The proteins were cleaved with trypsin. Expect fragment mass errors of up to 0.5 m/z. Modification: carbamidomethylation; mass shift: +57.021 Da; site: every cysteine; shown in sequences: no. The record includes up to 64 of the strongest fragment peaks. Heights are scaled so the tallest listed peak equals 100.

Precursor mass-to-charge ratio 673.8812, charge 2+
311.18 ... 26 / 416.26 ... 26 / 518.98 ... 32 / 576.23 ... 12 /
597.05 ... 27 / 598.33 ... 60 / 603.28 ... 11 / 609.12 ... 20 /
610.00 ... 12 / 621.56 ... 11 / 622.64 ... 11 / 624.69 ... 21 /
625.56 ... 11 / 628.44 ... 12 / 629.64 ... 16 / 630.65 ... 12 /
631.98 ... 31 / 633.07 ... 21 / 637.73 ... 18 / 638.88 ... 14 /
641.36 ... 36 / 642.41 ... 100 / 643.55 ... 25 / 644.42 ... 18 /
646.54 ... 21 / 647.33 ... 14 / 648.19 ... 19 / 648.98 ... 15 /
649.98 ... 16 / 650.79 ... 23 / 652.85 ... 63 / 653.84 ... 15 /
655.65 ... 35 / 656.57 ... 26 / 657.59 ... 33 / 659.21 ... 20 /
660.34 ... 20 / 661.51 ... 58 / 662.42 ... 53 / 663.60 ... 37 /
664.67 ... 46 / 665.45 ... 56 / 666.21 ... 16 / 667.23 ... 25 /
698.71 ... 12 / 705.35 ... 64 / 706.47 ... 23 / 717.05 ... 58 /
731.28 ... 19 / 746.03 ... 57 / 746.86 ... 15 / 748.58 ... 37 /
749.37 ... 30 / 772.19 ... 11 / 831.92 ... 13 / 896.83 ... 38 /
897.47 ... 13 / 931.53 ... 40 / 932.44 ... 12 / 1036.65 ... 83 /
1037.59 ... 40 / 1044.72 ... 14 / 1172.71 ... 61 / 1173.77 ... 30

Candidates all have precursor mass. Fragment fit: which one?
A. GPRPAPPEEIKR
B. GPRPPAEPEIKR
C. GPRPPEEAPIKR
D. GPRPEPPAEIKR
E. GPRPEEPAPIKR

Answer: B, GPRPPAEPEIKR. Totals of matched b and y ions: 9 for A, 11 for B, 8 for C, 9 for D and 9 for E.

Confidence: 0.99
Marked peaks: 311.18 b3 | 416.26 y3 | 518.98 y9++ | 576.23 b6 | 597.05 y10++ | 642.41 y5 | 643.55 y5 iso1 | 664.67 prec-H2O++ | 705.35 b7 | 706.47 b7 iso1 | 931.53 b9 | 932.44 b9 iso1 | 1036.65 y9 | 1037.59 y9 iso1 | 1044.72 b10 | 1172.71 b11 | 1173.77 b11 iso1